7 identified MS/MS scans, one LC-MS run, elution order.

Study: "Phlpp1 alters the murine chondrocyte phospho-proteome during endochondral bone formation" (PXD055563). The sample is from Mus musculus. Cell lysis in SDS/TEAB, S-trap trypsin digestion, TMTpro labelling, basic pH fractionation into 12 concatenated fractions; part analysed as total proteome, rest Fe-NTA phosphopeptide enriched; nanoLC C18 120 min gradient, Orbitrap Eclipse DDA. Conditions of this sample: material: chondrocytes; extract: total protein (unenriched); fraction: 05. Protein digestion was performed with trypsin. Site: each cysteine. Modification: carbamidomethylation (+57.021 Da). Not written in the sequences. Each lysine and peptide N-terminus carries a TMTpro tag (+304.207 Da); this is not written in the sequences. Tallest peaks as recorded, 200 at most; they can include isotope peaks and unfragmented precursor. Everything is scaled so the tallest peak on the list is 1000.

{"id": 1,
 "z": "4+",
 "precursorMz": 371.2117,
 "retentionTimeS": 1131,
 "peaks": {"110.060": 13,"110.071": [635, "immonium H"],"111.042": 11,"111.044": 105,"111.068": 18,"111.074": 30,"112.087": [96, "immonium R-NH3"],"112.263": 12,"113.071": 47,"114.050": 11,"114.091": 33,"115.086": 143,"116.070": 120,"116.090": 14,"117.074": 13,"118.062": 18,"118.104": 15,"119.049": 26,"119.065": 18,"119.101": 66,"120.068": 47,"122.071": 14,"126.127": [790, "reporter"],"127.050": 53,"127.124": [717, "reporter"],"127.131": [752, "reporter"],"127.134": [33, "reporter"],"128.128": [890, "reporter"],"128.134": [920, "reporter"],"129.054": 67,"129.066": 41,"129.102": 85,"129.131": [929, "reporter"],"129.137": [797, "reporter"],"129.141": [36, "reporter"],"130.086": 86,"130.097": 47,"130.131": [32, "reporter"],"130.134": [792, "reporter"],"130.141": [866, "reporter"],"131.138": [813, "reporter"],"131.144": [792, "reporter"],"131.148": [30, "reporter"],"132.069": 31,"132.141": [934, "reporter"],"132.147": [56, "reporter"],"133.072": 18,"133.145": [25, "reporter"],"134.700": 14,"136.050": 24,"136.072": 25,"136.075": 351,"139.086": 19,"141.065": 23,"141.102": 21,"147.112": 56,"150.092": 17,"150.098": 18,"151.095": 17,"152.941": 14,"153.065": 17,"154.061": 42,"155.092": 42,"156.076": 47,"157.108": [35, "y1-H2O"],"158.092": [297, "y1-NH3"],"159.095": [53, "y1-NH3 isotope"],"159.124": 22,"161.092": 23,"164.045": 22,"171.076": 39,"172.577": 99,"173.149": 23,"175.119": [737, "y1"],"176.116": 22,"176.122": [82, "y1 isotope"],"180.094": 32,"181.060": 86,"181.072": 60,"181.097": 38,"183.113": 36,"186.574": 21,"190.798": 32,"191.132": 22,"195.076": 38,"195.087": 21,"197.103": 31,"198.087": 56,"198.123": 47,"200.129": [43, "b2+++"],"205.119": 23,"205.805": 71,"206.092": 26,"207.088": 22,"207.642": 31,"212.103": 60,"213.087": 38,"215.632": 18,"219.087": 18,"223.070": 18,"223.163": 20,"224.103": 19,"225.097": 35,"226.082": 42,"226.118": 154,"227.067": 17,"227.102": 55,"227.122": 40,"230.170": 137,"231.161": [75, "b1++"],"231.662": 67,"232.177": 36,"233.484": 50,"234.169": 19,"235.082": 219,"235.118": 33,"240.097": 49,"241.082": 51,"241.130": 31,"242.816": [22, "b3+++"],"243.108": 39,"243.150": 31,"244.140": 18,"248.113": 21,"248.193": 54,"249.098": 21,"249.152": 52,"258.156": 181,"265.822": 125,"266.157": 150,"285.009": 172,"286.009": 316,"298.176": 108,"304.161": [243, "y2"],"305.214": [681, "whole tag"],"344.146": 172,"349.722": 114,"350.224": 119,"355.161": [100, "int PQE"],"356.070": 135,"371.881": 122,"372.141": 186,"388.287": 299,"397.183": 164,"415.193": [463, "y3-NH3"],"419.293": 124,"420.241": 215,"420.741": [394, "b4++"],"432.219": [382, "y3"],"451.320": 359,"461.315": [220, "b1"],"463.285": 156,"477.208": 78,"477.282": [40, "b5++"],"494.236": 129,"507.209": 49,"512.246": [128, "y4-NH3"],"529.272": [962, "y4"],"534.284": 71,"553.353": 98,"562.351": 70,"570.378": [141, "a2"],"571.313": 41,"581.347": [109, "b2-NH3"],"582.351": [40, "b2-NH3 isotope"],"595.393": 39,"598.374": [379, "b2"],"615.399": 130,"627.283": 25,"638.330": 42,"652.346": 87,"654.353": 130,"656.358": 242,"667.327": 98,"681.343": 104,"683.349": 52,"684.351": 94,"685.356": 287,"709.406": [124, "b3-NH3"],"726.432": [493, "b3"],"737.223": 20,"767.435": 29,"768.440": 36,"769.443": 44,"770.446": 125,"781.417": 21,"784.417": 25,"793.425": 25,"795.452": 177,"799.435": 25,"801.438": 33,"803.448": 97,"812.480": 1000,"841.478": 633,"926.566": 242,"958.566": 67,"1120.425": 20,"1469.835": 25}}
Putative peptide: RHQNLPQER
P(correct): 99%
Alternatives: none in contention
Precursor mass error: -0.4 ppm; Backbone bonds with an ion: 8 of 8; Protein's organism: Mus musculus

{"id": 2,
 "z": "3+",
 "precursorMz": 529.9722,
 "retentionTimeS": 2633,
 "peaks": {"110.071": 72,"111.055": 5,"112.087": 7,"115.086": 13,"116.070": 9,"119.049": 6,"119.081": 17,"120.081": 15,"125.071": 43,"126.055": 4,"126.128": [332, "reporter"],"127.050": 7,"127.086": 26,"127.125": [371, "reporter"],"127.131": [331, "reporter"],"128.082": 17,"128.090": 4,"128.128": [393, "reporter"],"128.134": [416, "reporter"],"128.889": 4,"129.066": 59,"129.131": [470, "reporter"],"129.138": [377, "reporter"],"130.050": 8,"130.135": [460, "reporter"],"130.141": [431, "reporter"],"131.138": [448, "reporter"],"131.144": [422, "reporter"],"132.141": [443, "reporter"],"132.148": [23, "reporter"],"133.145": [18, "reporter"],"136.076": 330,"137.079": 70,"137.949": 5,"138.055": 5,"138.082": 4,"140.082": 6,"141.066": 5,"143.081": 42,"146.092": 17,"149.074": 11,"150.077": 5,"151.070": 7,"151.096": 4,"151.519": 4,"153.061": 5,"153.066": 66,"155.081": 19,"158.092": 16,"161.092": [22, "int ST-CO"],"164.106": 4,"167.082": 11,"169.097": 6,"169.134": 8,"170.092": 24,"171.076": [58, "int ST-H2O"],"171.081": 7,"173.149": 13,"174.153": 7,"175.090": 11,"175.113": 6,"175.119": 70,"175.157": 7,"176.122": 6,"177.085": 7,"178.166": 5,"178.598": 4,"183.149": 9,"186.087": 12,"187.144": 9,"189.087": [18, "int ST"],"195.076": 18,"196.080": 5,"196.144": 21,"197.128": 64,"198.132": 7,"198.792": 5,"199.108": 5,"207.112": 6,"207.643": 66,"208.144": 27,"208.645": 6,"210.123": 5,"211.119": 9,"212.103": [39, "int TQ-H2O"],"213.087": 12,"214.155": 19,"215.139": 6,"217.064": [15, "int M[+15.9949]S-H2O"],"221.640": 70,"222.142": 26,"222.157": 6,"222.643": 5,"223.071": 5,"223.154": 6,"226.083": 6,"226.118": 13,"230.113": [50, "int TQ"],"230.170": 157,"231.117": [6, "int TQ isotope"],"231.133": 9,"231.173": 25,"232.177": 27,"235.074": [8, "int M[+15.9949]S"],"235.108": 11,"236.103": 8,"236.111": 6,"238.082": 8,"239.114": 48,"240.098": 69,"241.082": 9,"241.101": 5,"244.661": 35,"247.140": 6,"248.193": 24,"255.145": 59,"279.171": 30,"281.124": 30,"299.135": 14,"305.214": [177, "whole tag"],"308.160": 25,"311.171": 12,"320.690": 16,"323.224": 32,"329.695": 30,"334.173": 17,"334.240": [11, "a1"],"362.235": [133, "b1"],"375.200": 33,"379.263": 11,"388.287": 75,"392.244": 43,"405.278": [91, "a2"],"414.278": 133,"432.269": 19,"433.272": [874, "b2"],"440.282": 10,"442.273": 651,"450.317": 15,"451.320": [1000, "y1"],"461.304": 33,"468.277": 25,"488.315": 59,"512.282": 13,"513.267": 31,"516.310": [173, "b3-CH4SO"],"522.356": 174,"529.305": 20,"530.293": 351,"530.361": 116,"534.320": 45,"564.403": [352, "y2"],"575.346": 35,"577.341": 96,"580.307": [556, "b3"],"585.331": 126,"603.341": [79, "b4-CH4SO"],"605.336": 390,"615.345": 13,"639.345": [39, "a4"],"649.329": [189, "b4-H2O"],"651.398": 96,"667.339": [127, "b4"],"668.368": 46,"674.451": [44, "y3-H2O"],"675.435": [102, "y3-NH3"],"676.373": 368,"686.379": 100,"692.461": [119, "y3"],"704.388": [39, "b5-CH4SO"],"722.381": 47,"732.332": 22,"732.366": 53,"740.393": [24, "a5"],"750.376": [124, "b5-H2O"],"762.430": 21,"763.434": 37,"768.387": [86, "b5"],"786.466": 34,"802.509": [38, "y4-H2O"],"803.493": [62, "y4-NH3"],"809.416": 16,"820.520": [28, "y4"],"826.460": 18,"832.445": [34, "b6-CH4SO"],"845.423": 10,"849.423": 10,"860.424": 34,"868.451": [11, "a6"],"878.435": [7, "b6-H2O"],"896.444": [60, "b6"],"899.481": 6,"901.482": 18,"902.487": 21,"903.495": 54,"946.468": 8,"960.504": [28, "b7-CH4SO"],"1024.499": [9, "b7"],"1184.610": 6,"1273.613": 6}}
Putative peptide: GAM[+15.9949]STQQIK
P(correct): 99%
Alternatives: none in contention
Precursor mass error: +0.0 ppm; Backbone bonds with an ion: 8 of 8; Protein's organism: Mus musculus

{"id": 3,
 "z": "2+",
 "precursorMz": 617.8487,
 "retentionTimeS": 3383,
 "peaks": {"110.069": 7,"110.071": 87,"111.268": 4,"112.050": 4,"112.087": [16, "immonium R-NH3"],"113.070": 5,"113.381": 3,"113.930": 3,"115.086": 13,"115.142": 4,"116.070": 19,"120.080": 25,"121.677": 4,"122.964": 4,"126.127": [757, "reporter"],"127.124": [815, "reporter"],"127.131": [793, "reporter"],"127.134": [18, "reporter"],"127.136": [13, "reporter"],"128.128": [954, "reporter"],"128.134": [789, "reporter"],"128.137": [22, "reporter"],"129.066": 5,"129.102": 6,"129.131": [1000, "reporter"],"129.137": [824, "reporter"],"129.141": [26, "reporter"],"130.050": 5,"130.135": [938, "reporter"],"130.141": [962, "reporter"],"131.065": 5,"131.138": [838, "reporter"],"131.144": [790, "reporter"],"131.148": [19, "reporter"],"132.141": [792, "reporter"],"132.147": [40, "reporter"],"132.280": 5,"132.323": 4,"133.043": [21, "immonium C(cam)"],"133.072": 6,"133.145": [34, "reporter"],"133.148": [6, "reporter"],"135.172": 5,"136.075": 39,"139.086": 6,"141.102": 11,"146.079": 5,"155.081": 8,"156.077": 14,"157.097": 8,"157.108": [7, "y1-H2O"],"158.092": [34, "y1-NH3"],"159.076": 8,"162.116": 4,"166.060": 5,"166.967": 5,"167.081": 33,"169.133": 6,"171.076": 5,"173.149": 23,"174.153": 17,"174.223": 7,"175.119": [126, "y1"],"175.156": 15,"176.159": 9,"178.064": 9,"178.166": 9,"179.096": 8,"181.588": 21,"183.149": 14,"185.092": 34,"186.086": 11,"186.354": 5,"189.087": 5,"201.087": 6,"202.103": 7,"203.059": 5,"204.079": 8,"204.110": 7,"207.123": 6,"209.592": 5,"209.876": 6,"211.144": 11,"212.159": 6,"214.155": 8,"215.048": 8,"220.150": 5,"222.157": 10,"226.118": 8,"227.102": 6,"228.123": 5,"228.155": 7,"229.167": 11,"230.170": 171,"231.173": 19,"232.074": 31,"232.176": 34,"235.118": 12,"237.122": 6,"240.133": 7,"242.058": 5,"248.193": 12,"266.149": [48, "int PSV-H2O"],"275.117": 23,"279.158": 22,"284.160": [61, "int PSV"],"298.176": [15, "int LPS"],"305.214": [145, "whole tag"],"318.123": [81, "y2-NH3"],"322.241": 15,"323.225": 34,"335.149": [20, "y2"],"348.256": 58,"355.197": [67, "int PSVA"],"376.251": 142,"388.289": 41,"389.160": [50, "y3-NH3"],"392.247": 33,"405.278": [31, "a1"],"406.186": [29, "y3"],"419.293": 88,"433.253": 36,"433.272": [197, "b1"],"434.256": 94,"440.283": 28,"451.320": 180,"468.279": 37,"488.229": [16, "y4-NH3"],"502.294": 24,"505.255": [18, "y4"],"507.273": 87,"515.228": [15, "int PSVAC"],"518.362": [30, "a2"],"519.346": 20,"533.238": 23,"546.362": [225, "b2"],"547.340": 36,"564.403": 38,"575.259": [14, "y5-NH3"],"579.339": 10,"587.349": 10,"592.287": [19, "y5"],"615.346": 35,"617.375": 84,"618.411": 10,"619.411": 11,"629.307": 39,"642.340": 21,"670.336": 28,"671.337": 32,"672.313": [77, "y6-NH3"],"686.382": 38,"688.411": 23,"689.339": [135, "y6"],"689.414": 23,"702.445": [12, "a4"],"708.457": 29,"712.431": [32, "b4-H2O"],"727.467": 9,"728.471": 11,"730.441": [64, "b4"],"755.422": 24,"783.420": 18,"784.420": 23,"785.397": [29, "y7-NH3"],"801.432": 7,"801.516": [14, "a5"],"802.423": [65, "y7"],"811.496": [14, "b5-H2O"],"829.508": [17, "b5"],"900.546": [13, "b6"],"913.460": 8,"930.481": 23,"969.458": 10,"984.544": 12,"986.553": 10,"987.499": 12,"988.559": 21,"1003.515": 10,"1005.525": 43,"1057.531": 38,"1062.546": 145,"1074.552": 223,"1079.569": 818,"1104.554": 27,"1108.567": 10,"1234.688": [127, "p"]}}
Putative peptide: QLPSVACR
P(correct): 99%
Alternatives: none in contention
Precursor mass error: +0.3 ppm; Backbone bonds with an ion: 7 of 7; Protein's organism: Mus musculus

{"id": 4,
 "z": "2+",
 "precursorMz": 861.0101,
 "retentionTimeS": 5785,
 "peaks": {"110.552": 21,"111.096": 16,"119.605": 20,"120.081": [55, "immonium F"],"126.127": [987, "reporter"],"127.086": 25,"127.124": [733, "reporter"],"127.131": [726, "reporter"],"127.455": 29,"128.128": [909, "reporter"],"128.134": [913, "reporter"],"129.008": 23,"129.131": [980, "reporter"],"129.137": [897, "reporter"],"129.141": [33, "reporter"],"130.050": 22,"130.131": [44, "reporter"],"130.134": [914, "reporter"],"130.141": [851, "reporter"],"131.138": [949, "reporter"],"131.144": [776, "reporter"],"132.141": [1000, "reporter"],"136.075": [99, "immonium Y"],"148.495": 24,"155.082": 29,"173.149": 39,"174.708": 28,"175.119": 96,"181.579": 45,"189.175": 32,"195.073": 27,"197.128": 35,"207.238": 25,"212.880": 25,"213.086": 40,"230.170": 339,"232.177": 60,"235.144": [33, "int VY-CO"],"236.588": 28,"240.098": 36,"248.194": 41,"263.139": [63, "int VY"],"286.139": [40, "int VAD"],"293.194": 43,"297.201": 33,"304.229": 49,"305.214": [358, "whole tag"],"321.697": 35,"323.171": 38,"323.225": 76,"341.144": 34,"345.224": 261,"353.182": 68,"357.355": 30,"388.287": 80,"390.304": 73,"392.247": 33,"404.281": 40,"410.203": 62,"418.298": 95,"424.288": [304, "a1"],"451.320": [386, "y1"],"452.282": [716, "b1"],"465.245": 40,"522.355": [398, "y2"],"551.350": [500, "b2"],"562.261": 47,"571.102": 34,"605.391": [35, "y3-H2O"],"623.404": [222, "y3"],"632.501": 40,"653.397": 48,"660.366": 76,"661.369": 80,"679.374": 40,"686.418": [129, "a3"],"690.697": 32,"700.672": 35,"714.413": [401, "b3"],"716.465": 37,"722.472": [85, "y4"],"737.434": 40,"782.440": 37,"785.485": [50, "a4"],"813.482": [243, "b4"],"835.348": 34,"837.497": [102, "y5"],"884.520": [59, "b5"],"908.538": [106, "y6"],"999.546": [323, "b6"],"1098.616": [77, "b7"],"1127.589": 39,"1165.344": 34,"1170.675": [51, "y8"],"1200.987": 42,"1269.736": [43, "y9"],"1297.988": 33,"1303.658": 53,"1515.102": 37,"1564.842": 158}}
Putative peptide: FVYVADVTAK
P(correct): 99%
Alternatives: none in contention
Precursor mass error: -0.0 ppm; Backbone bonds with an ion: 9 of 9; Protein's organism: Mus musculus

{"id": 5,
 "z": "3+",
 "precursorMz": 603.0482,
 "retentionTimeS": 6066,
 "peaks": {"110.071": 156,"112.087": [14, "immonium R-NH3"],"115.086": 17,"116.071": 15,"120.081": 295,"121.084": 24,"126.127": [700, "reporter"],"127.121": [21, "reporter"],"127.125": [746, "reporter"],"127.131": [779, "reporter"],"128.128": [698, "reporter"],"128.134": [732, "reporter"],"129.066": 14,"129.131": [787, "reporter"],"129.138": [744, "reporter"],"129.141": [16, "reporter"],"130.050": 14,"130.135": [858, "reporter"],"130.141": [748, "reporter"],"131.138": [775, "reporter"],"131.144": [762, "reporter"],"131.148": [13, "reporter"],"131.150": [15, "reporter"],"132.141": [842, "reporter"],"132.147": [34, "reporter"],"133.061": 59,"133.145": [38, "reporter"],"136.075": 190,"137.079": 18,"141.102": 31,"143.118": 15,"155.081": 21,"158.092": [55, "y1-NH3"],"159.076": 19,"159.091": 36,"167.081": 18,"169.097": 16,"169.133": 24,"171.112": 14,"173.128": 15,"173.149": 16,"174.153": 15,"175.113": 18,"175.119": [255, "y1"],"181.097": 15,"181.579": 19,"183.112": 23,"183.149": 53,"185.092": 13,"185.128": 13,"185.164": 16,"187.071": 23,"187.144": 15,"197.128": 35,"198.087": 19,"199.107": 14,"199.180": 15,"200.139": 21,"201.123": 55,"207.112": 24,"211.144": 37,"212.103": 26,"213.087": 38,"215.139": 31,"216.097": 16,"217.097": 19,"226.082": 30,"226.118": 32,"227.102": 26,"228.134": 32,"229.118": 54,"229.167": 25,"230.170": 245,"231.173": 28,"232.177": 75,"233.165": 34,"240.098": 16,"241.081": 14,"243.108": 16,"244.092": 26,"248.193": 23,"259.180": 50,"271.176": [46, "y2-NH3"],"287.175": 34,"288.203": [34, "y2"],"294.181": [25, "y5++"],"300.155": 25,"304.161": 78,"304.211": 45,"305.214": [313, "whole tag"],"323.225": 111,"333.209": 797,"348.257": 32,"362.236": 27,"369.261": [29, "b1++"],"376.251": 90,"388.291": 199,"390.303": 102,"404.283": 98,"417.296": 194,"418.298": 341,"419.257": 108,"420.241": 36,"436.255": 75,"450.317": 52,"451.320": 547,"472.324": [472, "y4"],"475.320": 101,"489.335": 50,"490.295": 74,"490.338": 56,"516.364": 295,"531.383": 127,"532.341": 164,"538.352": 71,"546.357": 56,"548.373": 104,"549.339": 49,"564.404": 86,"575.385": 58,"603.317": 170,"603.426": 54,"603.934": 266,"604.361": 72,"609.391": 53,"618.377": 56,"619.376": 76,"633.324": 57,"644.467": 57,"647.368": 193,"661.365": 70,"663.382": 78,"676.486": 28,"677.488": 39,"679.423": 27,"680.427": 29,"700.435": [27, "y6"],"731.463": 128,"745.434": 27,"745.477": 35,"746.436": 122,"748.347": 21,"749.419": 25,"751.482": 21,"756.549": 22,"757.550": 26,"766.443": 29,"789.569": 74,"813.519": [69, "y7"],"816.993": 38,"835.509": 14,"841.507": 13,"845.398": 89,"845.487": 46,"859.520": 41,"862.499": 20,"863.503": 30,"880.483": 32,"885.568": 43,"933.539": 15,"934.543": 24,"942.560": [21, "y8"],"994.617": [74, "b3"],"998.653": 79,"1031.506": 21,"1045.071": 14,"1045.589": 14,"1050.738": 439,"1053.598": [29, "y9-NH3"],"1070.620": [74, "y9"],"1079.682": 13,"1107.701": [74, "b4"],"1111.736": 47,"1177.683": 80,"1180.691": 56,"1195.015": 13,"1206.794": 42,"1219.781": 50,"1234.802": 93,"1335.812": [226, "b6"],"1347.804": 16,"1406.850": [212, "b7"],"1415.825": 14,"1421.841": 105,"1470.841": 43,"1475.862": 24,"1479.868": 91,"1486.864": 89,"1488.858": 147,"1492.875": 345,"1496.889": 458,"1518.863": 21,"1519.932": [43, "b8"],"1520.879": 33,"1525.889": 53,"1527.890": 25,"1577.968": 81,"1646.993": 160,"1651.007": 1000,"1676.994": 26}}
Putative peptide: KQELLDALIR
P(correct): 90%
Alternatives: none in contention
Precursor mass error: +0.2 ppm; Backbone bonds with an ion: 9 of 9; Protein's organism: Mus musculus

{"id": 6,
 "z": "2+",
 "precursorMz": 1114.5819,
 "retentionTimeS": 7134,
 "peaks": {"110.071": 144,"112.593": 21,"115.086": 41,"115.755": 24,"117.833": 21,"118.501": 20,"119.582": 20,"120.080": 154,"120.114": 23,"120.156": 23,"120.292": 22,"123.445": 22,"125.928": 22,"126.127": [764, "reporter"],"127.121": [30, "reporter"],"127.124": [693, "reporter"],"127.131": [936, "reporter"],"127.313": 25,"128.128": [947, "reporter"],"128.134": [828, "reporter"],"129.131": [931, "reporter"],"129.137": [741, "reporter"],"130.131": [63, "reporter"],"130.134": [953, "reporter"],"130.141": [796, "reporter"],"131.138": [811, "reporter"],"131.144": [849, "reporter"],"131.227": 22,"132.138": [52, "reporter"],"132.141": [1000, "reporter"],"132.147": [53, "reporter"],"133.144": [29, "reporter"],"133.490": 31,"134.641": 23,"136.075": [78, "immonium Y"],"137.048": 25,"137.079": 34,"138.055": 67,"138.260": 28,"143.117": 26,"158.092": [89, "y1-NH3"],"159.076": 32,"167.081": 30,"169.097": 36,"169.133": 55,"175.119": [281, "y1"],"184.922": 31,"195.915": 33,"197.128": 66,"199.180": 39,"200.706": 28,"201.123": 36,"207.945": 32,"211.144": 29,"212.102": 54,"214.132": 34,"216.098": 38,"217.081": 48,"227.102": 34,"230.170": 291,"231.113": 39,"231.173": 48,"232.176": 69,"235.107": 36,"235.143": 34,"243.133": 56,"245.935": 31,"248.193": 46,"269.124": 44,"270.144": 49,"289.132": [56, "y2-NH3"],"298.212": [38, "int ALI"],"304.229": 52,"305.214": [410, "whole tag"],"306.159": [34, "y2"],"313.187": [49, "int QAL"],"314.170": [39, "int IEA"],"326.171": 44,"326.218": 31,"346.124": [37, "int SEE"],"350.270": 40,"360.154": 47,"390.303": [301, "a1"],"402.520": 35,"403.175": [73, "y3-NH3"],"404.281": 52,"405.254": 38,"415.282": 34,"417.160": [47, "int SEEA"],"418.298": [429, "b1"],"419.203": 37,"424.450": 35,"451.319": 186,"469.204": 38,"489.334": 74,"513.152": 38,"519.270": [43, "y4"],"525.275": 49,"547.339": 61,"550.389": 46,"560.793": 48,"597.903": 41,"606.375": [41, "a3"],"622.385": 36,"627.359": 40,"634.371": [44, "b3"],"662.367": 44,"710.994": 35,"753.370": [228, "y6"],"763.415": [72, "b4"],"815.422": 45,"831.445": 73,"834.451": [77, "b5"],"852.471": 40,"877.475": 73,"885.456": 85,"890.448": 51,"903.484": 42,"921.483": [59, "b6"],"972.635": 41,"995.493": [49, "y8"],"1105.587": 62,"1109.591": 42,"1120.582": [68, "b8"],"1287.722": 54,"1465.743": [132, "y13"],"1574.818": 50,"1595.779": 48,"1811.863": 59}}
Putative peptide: LSEEASQALIEAYVNMR
P(correct): 98%
Alternatives: none in contention
Precursor mass error: +0.6 ppm; Backbone bonds with an ion: 11 of 16; Protein's organism: Mus musculus

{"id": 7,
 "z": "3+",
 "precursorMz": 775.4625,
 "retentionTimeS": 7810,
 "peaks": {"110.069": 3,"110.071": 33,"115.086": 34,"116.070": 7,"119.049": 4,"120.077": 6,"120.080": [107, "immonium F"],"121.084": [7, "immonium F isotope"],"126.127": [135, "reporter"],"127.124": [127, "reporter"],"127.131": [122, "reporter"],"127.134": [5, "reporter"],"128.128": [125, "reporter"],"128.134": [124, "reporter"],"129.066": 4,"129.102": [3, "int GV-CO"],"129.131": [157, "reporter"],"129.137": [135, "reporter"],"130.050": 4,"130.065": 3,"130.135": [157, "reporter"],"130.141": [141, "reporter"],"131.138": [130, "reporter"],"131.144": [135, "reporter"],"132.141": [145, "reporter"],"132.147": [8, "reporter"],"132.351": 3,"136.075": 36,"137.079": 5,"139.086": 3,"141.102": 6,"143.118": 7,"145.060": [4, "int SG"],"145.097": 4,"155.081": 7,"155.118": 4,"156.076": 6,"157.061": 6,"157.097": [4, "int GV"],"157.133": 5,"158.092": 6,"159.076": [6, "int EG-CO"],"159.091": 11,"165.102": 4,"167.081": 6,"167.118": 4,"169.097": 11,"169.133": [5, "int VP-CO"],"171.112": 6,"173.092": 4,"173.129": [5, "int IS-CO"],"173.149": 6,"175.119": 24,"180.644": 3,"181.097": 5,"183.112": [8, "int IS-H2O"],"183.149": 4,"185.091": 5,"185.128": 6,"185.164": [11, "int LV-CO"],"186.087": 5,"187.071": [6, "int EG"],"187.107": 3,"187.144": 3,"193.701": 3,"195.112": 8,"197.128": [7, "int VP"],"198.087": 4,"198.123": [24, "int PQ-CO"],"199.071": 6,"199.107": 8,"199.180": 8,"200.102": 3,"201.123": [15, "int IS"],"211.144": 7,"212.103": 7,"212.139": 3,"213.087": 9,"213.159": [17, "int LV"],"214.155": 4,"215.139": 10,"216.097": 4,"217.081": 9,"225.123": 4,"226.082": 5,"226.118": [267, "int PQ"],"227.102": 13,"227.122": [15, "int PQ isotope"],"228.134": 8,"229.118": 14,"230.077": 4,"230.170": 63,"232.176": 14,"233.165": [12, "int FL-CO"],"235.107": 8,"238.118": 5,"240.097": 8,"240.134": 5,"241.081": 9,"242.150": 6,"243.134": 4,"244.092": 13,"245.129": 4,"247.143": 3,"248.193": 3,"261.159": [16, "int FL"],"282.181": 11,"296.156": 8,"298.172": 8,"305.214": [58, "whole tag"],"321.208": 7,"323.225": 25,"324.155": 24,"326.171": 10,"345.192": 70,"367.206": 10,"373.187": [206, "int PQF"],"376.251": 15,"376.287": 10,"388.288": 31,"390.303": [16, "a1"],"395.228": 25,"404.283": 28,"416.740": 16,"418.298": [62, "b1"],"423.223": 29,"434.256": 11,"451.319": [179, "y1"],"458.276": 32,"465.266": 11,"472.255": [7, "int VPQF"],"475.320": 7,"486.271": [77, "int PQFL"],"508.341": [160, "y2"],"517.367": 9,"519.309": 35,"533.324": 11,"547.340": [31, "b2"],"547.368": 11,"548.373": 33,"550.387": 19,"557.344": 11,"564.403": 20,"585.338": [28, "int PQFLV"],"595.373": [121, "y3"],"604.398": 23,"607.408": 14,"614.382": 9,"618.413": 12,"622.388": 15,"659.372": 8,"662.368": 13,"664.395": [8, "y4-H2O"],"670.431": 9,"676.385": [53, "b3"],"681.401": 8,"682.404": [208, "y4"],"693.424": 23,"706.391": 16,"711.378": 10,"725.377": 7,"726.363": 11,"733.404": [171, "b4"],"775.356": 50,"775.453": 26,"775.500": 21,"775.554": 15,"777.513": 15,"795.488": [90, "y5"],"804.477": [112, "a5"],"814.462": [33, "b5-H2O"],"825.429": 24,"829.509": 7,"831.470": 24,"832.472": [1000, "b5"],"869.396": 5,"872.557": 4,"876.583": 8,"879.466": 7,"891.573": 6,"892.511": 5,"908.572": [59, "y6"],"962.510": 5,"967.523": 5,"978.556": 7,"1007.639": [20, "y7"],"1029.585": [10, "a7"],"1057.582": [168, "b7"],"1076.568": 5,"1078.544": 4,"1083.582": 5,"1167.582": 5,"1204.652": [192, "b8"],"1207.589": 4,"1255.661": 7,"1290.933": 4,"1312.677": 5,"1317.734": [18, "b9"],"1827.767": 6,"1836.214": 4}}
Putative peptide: IEEGVPQFLVLISSGK
P(correct): 99%
Alternatives: none in contention
Precursor mass error: +0.4 ppm; Backbone bonds with an ion: 14 of 15; Protein's organism: Mus musculus